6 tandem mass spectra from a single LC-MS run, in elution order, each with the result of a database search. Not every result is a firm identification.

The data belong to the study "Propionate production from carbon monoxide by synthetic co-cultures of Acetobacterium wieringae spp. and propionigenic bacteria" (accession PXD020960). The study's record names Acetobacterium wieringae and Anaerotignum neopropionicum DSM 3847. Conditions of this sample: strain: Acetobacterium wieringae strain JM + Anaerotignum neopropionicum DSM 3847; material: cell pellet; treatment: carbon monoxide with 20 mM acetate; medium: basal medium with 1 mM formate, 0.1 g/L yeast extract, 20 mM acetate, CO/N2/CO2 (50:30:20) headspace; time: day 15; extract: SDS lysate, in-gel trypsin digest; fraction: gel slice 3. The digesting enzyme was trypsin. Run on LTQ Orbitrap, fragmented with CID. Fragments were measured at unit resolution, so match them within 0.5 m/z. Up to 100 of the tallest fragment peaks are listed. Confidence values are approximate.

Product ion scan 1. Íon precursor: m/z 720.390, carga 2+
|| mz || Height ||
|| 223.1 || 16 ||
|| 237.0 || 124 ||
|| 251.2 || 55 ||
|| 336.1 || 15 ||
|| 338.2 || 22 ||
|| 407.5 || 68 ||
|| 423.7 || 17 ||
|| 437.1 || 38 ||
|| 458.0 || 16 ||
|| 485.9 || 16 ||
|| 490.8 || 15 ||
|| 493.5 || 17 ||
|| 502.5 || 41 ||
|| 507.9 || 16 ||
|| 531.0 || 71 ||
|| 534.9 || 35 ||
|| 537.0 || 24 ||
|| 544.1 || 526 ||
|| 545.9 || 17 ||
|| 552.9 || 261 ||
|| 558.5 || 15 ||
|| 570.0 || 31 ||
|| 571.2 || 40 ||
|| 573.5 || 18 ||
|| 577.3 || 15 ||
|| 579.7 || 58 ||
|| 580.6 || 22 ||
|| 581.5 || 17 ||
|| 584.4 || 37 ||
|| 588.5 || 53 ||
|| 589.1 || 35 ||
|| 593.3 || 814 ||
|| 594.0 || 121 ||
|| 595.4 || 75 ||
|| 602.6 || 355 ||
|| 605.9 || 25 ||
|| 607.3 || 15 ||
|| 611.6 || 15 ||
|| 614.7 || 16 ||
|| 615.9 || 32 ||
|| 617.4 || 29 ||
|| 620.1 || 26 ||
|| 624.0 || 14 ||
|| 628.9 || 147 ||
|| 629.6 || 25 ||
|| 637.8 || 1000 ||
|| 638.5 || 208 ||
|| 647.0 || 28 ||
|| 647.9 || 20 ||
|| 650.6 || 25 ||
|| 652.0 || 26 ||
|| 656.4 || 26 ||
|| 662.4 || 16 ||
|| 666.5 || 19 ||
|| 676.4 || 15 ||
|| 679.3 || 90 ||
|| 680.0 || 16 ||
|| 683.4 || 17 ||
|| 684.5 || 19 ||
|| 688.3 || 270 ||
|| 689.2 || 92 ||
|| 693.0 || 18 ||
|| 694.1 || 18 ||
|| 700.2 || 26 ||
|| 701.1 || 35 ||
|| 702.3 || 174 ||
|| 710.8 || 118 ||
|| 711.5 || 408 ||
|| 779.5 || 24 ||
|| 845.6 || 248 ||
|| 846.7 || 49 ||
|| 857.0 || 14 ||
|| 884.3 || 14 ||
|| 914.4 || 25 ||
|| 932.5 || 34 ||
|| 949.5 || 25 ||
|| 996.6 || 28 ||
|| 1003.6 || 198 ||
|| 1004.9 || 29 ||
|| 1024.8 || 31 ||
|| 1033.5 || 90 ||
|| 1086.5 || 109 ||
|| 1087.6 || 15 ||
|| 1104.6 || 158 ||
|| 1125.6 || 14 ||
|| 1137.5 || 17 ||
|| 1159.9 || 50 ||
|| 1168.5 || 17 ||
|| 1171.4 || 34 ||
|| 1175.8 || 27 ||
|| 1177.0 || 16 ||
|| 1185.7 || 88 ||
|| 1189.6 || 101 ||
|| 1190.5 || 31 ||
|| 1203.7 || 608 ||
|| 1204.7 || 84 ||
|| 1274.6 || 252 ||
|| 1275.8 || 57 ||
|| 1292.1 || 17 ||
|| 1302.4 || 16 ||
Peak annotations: y2 237.0, y4 437.1, y10 1033.5, y11 1189.6, y12(2+) 652.0, b2 251.2, b5 617.4, b7 845.6, b8 932.5, b9 1003.6, b10 1104.6, b10(2+) 552.9, b11 1203.7, b11(2+) 602.6, b12 1274.6, b12(2+) 637.8, b10-H2O 1086.5, b10-H2O(2+) 544.1, b11-H2O 1185.7, b11-H2O(2+) 593.3, b12-H2O(2+) 628.9, a11 1175.8, parent-H2O(2+) 711.5, b7 13C 846.7, y11 13C 1190.5, b11 13C 1204.7, b12 13C 1275.8
ID: HIRPLLDSATVAM[+15.9949] 0.99

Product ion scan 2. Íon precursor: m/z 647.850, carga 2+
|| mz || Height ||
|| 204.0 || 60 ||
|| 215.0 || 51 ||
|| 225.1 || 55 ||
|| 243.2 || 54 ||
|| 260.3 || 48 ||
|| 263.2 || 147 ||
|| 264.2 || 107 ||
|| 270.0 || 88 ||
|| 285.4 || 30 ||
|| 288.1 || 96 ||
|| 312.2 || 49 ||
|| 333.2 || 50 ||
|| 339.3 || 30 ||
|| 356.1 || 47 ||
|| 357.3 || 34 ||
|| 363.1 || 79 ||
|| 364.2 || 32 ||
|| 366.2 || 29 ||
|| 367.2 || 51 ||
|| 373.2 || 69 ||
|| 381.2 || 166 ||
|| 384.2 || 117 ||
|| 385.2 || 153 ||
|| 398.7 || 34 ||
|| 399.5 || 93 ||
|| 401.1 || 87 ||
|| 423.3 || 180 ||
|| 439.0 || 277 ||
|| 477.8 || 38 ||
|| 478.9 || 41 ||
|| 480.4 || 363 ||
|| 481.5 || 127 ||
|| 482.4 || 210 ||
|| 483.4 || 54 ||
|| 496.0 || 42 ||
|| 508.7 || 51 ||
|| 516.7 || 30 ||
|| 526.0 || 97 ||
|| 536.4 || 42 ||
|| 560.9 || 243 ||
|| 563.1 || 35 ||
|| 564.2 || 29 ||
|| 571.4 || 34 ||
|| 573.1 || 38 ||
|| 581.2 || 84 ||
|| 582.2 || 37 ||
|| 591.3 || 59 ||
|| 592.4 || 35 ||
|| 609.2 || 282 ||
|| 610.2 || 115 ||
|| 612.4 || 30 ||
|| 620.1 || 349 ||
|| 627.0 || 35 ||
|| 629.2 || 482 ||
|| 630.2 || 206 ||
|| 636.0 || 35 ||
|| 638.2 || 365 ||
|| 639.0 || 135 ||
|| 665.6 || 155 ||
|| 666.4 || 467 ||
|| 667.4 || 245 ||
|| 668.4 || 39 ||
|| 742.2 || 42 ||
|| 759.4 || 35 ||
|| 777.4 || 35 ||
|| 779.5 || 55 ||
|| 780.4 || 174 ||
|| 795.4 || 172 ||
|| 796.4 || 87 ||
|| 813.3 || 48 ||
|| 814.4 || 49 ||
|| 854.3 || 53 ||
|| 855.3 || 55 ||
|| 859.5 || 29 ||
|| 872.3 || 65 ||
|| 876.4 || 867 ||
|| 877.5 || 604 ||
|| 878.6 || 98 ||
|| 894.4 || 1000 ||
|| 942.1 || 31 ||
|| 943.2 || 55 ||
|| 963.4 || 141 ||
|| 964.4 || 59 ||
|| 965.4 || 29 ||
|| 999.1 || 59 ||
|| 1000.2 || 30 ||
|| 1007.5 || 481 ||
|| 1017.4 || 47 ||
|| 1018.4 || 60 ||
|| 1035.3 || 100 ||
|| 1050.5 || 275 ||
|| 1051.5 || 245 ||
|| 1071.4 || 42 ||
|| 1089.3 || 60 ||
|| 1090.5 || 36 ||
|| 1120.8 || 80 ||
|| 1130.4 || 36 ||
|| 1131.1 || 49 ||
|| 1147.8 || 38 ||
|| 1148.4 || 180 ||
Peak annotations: y3 423.3, y4 536.4, y5(2+) 333.2, y6 780.4, y7 894.4, y8 1007.5, y9(2+) 560.9, b3 288.1, b4 401.1, b7 759.4, y2-NH3 243.2, b3-H2O 270.0, b4-NH3 384.2, b6-H2O 612.4, b8-H2O 854.3, b8-NH3 855.3, b9-H2O 1017.4, b9-NH3 1018.4, a4 373.2
ID: SSLINDELYIK 0.99

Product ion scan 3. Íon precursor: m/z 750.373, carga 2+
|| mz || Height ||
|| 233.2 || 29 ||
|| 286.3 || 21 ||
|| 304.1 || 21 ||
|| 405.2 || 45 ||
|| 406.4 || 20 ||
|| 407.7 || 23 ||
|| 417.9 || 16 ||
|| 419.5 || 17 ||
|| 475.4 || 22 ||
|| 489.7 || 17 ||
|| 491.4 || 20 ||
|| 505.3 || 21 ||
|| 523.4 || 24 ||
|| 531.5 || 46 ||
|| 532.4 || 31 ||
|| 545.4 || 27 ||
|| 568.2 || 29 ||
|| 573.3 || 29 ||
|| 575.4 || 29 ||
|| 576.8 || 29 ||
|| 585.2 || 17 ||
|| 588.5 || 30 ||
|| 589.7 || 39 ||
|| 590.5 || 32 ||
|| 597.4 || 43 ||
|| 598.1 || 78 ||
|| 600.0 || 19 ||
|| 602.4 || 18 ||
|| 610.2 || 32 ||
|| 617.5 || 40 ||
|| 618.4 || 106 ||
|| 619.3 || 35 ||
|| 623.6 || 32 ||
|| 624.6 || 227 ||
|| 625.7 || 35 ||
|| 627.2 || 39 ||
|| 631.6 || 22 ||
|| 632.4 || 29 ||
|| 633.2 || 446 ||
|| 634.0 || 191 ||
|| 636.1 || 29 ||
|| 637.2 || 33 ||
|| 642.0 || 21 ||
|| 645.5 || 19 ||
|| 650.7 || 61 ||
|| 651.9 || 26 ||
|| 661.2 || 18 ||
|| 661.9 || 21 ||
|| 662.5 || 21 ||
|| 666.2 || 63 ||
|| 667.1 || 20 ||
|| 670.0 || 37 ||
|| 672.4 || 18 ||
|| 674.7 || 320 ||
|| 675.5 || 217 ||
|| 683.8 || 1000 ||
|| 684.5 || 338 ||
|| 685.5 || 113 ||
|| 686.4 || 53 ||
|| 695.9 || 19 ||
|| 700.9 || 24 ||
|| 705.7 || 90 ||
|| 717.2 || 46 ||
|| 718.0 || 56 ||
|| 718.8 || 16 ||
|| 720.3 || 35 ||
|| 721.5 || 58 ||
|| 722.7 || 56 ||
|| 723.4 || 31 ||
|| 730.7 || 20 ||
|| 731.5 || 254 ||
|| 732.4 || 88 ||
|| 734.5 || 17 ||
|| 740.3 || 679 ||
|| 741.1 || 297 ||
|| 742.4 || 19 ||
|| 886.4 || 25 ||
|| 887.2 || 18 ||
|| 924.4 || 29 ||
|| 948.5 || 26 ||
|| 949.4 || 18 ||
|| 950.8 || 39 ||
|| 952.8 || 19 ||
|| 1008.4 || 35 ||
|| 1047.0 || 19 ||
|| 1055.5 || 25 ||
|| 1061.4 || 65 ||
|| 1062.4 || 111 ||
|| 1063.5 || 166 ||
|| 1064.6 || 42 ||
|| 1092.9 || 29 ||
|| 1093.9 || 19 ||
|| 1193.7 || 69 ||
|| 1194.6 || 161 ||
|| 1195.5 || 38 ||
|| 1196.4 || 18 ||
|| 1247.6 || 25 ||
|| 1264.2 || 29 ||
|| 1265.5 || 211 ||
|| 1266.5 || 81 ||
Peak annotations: y7 740.3, b11 1194.6, b12 1265.5, b6-H2O 627.2, b12-H2O 1247.6, a6 617.5, y7 13C 741.1, b11 13C 1195.5, b12 13C 1266.5
ID: IIM[+15.9949]ITGDYGLTAES 0.75

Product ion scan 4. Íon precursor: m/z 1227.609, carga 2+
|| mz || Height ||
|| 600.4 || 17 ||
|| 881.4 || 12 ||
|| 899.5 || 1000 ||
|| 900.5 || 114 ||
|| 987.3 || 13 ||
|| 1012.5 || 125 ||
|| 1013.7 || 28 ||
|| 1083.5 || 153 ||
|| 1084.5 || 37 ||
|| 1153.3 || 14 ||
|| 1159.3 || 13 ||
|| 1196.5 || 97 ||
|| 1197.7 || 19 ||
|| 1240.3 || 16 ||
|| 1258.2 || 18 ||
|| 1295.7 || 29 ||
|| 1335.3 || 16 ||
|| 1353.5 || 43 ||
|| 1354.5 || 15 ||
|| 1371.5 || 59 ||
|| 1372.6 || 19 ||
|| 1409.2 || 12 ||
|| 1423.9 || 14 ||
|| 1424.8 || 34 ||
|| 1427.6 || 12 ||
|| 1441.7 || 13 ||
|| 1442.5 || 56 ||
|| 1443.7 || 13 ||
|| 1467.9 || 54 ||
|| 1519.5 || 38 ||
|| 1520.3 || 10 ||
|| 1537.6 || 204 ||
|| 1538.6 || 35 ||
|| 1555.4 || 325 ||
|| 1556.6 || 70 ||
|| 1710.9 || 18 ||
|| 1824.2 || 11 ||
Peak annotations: y9 899.5, y10 1012.5, y11 1083.5, y12 1196.5, y13 1295.7, y15 1467.9, b13 1371.5, b14 1442.5, b15 1555.4, b13-H2O 1353.5, b14-H2O 1424.8, b15-H2O 1537.6, y9 13C 900.5, y10 13C 1013.7, y11 13C 1084.5, y12 13C 1197.7, b13 13C 1372.6, b14 13C 1443.7, b15 13C 1556.6
ID: ISSVEDIQDGDVIAIPSDLTN[-17.0265]GGR 0.35

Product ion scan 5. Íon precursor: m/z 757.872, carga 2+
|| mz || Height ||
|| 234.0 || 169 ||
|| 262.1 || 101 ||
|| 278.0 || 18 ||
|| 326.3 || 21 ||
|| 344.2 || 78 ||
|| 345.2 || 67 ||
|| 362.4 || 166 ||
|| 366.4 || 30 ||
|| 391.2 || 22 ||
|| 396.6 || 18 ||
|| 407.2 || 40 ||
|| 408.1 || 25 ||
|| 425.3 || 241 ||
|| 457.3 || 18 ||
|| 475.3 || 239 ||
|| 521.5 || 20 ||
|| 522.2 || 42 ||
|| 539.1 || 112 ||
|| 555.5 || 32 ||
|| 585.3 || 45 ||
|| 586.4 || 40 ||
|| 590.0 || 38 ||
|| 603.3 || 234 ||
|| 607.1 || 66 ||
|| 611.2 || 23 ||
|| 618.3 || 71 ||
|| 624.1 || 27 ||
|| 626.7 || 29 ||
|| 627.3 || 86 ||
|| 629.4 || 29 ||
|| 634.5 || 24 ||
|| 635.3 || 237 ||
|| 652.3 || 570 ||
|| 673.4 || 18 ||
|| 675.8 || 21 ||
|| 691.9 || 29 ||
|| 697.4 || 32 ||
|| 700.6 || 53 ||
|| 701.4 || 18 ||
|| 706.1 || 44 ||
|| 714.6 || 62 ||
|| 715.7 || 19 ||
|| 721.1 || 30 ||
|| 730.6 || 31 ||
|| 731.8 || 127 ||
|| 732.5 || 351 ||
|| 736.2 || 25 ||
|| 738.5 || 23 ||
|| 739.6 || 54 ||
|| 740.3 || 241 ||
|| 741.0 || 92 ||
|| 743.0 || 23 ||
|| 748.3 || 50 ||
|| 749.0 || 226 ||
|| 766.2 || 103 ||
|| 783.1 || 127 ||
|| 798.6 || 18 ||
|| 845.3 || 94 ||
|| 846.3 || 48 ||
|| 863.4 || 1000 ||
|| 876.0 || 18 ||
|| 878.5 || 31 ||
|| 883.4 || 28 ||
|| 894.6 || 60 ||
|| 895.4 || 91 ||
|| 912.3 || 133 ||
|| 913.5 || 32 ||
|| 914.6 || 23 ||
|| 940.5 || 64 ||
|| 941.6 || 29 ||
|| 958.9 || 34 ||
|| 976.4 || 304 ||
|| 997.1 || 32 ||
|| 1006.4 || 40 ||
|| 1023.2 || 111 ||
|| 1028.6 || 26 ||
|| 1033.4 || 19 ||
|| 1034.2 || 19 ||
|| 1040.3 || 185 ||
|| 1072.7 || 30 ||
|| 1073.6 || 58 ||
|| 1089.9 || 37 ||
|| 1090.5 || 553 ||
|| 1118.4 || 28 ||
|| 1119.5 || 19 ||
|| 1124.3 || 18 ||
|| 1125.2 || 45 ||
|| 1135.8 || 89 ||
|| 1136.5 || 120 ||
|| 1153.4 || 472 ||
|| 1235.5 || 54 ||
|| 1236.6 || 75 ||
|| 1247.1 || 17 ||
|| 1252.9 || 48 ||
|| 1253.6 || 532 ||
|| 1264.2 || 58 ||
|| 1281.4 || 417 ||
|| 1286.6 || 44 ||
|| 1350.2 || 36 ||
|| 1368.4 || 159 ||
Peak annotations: y3 362.4, y4 475.3, y5 603.3, y6 732.5, y7 863.4, y8 976.4, y9 1090.5, y10 1253.6, y10(2+) 627.3, b2 262.1, b3 425.3, b4 539.1, b5 652.3, b6 783.1, b7 912.3, b8 1040.3, b9 1153.4, b10 1281.4, b11 1368.4, y3-H2O 344.2, y5-H2O 585.3, y7-H2O 845.3, y10-H2O 1235.5, y10-NH3 1236.6, b3-H2O 407.2, b4-NH3 522.2, b5-NH3 635.3, b6-NH3 766.2, b7-NH3 895.4, b8-NH3 1023.2, b9-NH3 1136.5, y2 or a2 234.0, parent-H2O(2+) 749.0
ID: NFYNIMEQIQSK 0.99

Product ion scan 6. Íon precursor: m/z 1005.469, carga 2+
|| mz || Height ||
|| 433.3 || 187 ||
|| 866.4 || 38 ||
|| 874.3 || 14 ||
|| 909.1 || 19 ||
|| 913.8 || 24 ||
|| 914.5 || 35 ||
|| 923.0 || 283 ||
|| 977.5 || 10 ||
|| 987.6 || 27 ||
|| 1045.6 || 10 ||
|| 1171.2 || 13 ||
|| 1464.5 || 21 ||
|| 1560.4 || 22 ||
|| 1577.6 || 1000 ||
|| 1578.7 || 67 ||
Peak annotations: y4 433.3, y9 1045.6, b12 1464.5, b13 1577.6, b16(2+) 923.0, b13-NH3 1560.4, b16-H2O(2+) 913.8, b13 13C 1578.7
ID: DYLITDDEM[+15.9949]HTNIPGIF 0.90